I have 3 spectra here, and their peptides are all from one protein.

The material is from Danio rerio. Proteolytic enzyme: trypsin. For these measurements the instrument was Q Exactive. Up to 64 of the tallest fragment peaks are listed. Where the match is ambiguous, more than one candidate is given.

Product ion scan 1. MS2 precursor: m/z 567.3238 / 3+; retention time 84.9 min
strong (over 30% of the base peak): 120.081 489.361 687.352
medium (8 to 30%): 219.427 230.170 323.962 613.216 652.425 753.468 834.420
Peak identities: 489.361 (y_2); 652.425 (y_3); 753.468 (y_4); 687.352 (b_4); 834.420 (b_5); 120.081 (imm. F); 230.170 (whole tag)
Candidate: (tmt)-EVNDFITYLK(tmt), probability 99%

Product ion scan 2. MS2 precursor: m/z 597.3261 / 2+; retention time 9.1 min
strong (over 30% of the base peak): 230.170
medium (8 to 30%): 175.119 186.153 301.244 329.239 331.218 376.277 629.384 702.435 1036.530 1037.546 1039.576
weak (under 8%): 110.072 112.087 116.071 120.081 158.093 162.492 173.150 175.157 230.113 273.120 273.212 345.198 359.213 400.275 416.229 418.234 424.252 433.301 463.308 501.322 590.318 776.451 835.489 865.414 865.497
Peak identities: 175.119 (y_1); 865.414 (y_7); 329.239 (b_1); 400.275 (b_2); 501.322 (b_3); 629.384 (b_4); 776.451 (b_5); 158.093 (y_1-NH3); 273.120 (y_2-NH3); 301.244 (a_1); 112.087 (imm. R-NH3); 120.081 (imm. F); 230.170 (whole tag)
Candidate: (tmt)-VATQFQDR, probability 99%

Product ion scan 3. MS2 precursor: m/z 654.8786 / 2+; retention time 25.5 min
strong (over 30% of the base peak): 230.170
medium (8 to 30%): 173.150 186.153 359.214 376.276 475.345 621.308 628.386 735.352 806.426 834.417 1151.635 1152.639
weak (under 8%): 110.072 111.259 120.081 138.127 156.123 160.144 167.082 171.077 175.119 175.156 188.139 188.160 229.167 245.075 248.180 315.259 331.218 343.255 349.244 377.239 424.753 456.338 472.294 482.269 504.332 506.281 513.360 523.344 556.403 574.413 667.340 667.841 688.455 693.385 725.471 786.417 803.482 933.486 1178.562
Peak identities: 376.276 (y_1); 475.345 (y_2); 574.413 (y_3); 688.455 (y_4); 803.482 (y_5); 377.239 (b_1); 506.281 (b_2); 621.308 (b_3); 735.352 (b_4); 834.417 (b_5); 933.486 (b_6); 556.403 (y_3-H2O); 349.244 (a_1); 806.426 (a_5); 120.081 (imm. F); 230.170 (whole tag)
Candidate: (tmt)-FEDNVVK(tmt), probability 99%

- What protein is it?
  Protein disulfide-isomerase (pdia7, Q6NXB9).

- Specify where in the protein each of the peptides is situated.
  FEDNVVK (207-213), VATQFQDR (277-284), EVNDFITYLK (463-472).

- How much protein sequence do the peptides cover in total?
  That is 25 of 488 residues, so 5%.